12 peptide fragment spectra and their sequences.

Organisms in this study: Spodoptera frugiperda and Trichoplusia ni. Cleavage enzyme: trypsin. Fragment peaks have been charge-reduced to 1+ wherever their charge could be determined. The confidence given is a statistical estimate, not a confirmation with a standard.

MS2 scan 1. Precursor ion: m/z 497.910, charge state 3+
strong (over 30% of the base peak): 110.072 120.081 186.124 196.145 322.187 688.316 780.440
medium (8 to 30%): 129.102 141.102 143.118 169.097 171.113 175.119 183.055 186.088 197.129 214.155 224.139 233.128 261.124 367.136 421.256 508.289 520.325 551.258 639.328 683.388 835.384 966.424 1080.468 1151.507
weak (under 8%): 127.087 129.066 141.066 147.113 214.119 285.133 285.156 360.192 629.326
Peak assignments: 175.119: y1 +R | 322.187: y2 +F | 551.258: y4 +ND | 688.316: y5 +H | 835.384: y6 +F | 966.424: y7 +M | 1080.468: y8 +N | 1151.507: y9 +A | 224.139: b2-H2O | 508.289: b5-H2O | 639.328: b6-H2O | 214.155: a2 | 143.118: int VA-CO | 171.113: int VA | 186.088: int AN | 285.133: int FH | 285.156: int VAN | 367.136: int HND | 110.072: imm(H) | 120.081: imm(F)
Candidates, best first:
1. QLVANMFHNDFR (99%)
PTMs: none
Observed mass: 1490.708 Da

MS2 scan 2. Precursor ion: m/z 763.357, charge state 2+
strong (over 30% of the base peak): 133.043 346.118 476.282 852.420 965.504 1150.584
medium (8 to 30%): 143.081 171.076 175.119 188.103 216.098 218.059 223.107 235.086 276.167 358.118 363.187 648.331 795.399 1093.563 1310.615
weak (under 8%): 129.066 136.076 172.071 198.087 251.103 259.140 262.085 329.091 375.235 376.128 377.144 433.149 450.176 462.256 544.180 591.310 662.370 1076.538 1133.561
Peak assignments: 175.119: y1 +R | 276.167: y2 +T | 375.235: y3 +V | 476.282: y4 +T | 591.310: y5 +D | 648.331: y6 +G | 795.399: y7 +F | 852.420: y8 +G | 965.504: y9 +L | 1093.563: y10 +Q | 1150.584: y11 +G | 1310.615: y12 +C[+57.0215] | 216.098: b2 +NT | 376.128: b3 +C[+57.0215] | 433.149: b4 +G | 259.140: y2-NH3 | 1076.538: y10-NH3 | 1133.561: y11-NH3 | 198.087: b2-H2O | 358.118: b3-H2O | 544.180: b5-NH3 | 188.103: a2 | 218.059: int C[+57.0215]G | 262.085: int TC[+57.0215] | 346.118: int C[+57.0215]GQ | 377.144: int GFGD | 133.043: imm(C(cam))
Candidates, best first:
1. NTC[+57.0215]GQLGFGDTVTR (99%)
PTMs: carbamidomethylation on C3
Observed mass: 1524.699 Da

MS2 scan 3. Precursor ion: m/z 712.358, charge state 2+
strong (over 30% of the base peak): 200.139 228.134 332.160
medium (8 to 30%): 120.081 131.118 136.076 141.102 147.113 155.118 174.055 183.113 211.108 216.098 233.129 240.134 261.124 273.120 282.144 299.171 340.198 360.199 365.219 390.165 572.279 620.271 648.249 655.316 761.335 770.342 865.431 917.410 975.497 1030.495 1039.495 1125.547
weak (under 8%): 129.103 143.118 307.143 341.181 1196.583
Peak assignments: 147.113: y1 +K | 365.219: y3 +FA | 865.431: y7 | 1125.547: y9 +PY | 1196.583: y10 +A | 228.134: b2 +NI | 299.171: b3 +A | 129.103: y1-H2O | 211.108: b2-NH3 | 282.144: b3-NH3 | 200.139: a2 | 233.129: int PY-CO | 261.124: int PY | 332.160: int APY | 390.165: int PYE | 648.249: int PYEEE | 761.335: int PYEEEL | 120.081: imm(F) | 136.076: imm(Y)
Candidates, best first:
1. NIAPYEEELFAK (90%)
PTMs: none
Observed mass: 1422.701 Da

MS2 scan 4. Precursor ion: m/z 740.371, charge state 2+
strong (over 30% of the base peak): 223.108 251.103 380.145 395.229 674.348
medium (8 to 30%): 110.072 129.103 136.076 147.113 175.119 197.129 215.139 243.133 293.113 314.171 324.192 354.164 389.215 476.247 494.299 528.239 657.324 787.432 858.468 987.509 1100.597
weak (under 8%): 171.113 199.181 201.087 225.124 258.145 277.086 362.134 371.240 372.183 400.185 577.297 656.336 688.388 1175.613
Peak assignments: 147.113: y1 +K | 389.215: y3 +NQ | 476.247: y4 +S | 577.297: y5 +T | 674.348: y6 +P | 787.432: y7 +L | 858.468: y8 +A | 987.509: y9 +E | 1100.597: y10 +L | 251.103: b2 +SY | 380.145: b3 +E | 129.103: y1-H2O | 258.145: y2-NH3 | 656.336: y6-H2O | 657.324: y6-NH3 | 362.134: b3-H2O | 223.108: a2 | 201.087: int EA | 215.139: int EL-CO | 225.124: int EL-H2O | 243.133: int EL | 293.113: int YE | 314.171: int LEA | 400.185: int PTSN | 528.239: int PTSNQ | 136.076: imm(Y)
Candidates, best first:
1. SYELEALPTSNQK (99%)
PTMs: none
Observed mass: 1478.727 Da

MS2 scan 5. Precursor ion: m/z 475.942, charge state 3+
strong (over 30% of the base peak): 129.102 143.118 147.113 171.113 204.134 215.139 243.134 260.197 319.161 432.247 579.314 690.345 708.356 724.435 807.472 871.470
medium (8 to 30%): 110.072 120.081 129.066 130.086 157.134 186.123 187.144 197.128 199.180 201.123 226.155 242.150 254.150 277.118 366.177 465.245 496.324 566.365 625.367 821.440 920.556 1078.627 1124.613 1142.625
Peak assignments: 147.113: y1 +K | 260.197: y2 +L | 496.324: y4 +HV | 625.367: y5 +E | 724.435: y6 +V | 871.470: y7 +M[+15.9949] | 1142.625: y10 +GTL | 171.113: b2 +LG | 129.102: y1-H2O | 130.086: y1-NH3 | 807.472: y7-CH4SO | 920.556: y8-CH4SO | 1078.627: y10-CH4SO | 1124.613: y10-H2O | 143.118: a2 | 366.177: int VEH | 465.245: int VEHV | 110.072: imm(H)
Candidates, best first:
1. LGIGTLM[+15.9949]VEHVLK (99%)
PTMs: oxidation on M7
Observed mass: 1424.804 Da

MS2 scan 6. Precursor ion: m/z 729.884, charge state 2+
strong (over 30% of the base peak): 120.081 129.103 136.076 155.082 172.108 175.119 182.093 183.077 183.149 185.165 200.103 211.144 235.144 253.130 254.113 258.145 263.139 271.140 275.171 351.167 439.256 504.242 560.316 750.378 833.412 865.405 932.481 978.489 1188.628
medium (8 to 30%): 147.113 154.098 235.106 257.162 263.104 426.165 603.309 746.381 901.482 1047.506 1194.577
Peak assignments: 147.113: y1 +K | 275.171: y2 +Q | 504.242: y4 +ND | 603.309: y5 +V | 750.378: y6 +F | 865.405: y7 +D | 978.489: y8 +I | 1188.628: y10 +PL | 200.103: b2 +QA | 271.140: b3 +A | 129.103: y1-H2O | 257.162: y2-H2O | 258.145: y2-NH3 | 182.093: b2-H2O | 183.077: b2-NH3 | 253.130: b3-H2O | 254.113: b3-NH3 | 351.167: b4-NH3 | 172.108: a2 | 183.149: int PL-CO | 211.144: int PL | 235.106: int DF-CO | 263.104: int DF | 439.256: int PLID | 120.081: imm(F)
Candidates, best first:
1. QAAPLIDFVNDQK (99%)
PTMs: none
Observed mass: 1457.753 Da

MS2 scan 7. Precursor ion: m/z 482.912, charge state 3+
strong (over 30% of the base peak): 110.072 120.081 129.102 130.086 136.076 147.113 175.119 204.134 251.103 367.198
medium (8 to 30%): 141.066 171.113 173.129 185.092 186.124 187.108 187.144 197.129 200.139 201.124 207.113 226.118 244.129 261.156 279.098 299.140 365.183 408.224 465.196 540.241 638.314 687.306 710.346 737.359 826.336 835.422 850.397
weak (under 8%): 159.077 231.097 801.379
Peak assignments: 147.113: y1 +K | 261.156: y2 +N | 408.224: y3 +F | 638.314: y5 +TE | 710.346: b6 | 129.102: y1-H2O | 130.086: y1-NH3 | 244.129: y2-NH3 | 110.072: imm(H) | 120.081: imm(F)
Candidates, best first:
1. KHTLDDVTEFNK (90%)
PTMs: none
Observed mass: 1445.714 Da

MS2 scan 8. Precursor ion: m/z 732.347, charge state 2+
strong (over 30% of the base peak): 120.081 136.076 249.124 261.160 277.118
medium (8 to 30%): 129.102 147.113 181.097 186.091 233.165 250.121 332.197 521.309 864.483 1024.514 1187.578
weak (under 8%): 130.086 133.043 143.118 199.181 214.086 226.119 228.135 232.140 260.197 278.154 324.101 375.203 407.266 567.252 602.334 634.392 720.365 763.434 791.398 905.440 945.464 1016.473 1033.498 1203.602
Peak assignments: 147.113: y1 +K | 260.197: y2 +L | 407.266: y3 +F | 521.309: y4 +N | 634.392: y5 +L | 763.434: y6 +E | 864.483: y7 +T | 1024.514: y8 +C[+57.0215] | 1187.578: y9 +Y | 277.118: b2 +FE | 129.102: y1-H2O | 130.086: y1-NH3 | 249.124: a2 | 228.135: int LN | 233.165: int FL-CO | 261.160: int FL | 324.101: int YC[+57.0215] | 375.203: int LNF | 120.081: imm(F) | 133.043: imm(C(cam)) | 136.076: imm(Y)
Candidates, best first:
1. FEYC[+57.0215]TELNFLK (99%)
PTMs: carbamidomethylation on C4
Observed mass: 1462.679 Da

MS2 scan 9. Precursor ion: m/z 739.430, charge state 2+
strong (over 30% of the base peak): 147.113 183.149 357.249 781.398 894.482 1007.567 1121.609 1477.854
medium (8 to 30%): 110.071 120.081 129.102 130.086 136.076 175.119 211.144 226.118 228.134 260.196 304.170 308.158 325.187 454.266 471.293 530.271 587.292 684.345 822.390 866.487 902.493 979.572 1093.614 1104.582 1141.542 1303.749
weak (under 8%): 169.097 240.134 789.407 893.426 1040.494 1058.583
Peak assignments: 147.113: y1 +K | 260.196: y2 +I | 357.249: y3 +P | 471.293: y4 +N | 530.271: b4 | 587.292: b5 +G | 684.345: b6 +P | 781.398: b7 +P | 894.482: b8 +L | 1007.567: b9 +L | 1121.609: b10 +N | 129.102: y1-H2O | 130.086: y1-NH3 | 454.266: y4-NH3 | 1303.749: y12-H2O | 1104.582: b10-NH3 | 866.487: a8 | 979.572: a9 | 1093.614: a10 | 1477.854: p | 183.149: int PL-CO | 211.144: int PL | 228.134: int LN | 325.187: int LNP | 120.081: imm(F)
Candidates, best first:
1. RFPEGPPLLNPIK (99%)
PTMs: none
Observed mass: 1476.845 Da

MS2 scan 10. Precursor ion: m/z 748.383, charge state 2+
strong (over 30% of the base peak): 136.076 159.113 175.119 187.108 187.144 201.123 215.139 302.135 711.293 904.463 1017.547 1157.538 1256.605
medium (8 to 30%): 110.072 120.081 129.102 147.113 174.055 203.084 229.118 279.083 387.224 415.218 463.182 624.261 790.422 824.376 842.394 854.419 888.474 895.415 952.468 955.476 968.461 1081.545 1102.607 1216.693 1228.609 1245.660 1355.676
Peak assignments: 175.119: y1 +R | 854.419: y7 | 968.461: y8 +N | 1081.545: y9 +L | 187.108: b2 +SV | 302.135: b3 +D | 415.218: b4 +I | 790.422: y7-CH4SO | 904.463: y8-CH4SO | 1017.547: y9-CH4SO | 1245.660: y11-CH4SO | 159.113: a2 | 387.224: a4 | 120.081: imm(F)
Candidates, best first:
1. SVDILNSNFM[+15.9949]ALR (99%)
PTMs: oxidation on M10
Observed mass: 1494.751 Da

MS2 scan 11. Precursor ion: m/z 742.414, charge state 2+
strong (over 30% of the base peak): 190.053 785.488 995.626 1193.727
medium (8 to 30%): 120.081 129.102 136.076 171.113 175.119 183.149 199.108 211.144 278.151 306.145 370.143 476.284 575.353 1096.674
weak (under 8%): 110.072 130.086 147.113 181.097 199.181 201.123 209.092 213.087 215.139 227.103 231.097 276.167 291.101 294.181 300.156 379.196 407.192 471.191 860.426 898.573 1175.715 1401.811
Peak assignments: 175.119: y1 +R | 276.167: y2 +T | 476.284: y4 +SI | 575.353: y5 +V | 785.488: y7 +PI | 898.573: y8 +L | 995.626: y9 +P | 1096.674: y10 +T | 1193.727: y11 +P | 190.053: b1 +[+42.0106]-M[+15.9949] | 291.101: b2 +T | 1175.715: y11-H2O | 227.103: b2-CH4SO | 370.143: b3-H2O | 471.191: b4-H2O | 171.113: int TP-CO | 181.097: int TP-H2O | 183.149: int PL-CO | 199.108: int TP | 201.123: int SI | 211.144: int PL | 215.139: int IT | 300.156: int TPT
Candidates, best first:
1. [+42.0106]-M[+15.9949]TPTPLPIVSITR (99%)
PTMs: acetylation on the N-terminus and oxidation on M1
Observed mass: 1482.813 Da

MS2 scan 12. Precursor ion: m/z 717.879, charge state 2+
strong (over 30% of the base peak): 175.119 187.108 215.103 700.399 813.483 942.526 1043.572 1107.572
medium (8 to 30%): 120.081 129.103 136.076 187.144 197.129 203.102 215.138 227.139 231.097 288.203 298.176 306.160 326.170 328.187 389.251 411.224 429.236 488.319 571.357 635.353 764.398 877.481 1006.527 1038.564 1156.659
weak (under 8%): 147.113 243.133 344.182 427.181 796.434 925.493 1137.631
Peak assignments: 175.119: y1 +R | 288.203: y2 +L | 389.251: y3 +T | 488.319: y4 +V | 635.353: y5 +M[+15.9949] | 764.398: y6 +E | 877.481: y7 +L | 1006.527: y8 +E | 1107.572: y9 +T | 215.103: b2 +DV | 328.187: b3 +I | 429.236: b4 +T | 571.357: y5-CH4SO | 700.399: y6-CH4SO | 813.483: y7-CH4SO | 942.526: y8-CH4SO | 1043.572: y9-CH4SO | 1156.659: y10-CH4SO | 411.224: b4-H2O | 187.108: a2 | 187.144: int IT-CO | 197.129: int IT-H2O | 203.102: int TE-CO | 215.138: int IT | 231.097: int TE | 243.133: int EL | 326.170: int ITE-H2O | 344.182: int ITE
Candidates, best first:
1. DVITELEM[+15.9949]VTLR (99%)
PTMs: oxidation on M8
Observed mass: 1433.743 Da